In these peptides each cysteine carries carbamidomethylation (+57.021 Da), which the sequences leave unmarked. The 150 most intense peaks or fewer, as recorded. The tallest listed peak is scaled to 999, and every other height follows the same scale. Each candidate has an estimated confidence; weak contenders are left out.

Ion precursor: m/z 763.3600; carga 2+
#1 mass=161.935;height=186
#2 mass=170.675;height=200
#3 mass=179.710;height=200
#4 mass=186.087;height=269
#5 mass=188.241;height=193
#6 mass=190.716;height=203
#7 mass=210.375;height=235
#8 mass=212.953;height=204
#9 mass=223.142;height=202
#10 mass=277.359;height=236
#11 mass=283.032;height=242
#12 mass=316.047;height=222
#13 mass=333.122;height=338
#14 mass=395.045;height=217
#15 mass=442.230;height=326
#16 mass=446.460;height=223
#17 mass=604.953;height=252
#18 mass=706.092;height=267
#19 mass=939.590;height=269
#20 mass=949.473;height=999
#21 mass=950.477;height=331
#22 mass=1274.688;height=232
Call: GQM(ox)LMPNIGYGSNK (0.55); something unlisted (0.45)
Observed mass: 1524.705 Da
Assigned peaks:
949.473 y9
186.087 b2
333.122 b3
950.477 y9 M+1

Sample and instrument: Material from Sparus aurata was analysed. Sample conditions: material: liver; trial: hypoxia; time: 48 h. Enzyme used for proteolysis: trypsin. The instrument in this experiment was Q Exactive.